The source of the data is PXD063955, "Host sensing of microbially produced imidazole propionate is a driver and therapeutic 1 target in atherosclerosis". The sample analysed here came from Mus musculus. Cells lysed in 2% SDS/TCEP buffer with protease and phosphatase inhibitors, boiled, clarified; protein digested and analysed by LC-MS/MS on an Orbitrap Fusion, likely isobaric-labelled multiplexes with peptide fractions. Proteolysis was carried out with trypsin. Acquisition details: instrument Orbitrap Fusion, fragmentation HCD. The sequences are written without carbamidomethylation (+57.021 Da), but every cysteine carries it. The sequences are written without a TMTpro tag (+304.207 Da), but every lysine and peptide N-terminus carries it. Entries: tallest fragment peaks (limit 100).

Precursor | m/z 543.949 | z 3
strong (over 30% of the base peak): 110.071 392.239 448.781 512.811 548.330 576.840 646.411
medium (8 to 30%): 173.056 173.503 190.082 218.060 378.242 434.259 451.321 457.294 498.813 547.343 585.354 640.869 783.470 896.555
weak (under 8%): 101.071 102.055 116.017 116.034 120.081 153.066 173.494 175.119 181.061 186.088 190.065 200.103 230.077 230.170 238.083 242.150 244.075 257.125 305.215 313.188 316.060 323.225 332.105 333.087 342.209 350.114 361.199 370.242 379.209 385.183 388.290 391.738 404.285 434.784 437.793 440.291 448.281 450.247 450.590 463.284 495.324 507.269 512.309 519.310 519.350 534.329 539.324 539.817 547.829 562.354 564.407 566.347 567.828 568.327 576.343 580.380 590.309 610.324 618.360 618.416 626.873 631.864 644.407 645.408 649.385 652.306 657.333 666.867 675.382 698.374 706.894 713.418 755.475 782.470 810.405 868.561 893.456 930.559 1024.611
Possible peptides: {"EIVHIQAGQCGN": "50%", "EIVHLQAGQCGN": "50%"}
Precursor neutral mass: 1628.825 Da
Matched peaks (best match):
ion	m/z
y2	190.082
y3	350.114
b1	434.259
b2	547.343
b3	646.411
b4	783.470
b4^2	392.239
b5	896.555
b5^2	448.781
b6	1024.611
b6^2	512.811
b7^2	548.330
b8^2	576.840
b9^2	640.869
y1-17	116.034
y2-17	173.056
y3-18	332.105
y3-17	333.087
b7-18^2	539.324
b7-17^2	539.817
b8-17^2	568.327
b9-18^2	631.864
a2	519.350
a3	618.416
a4	755.475
a5	868.561
internal-GQ	186.088
internal-CG-28	190.065
internal-QA	200.103
internal-CG	218.060
internal-IQ	242.150
internal-QAG	257.125
internal-IQA	313.188
internal-HIQ	379.209
internal-QAGQ	385.183
internal-HIQA	450.247
immonium Q	101.071
immonium E	102.055
immonium H	110.071
whole tag	305.215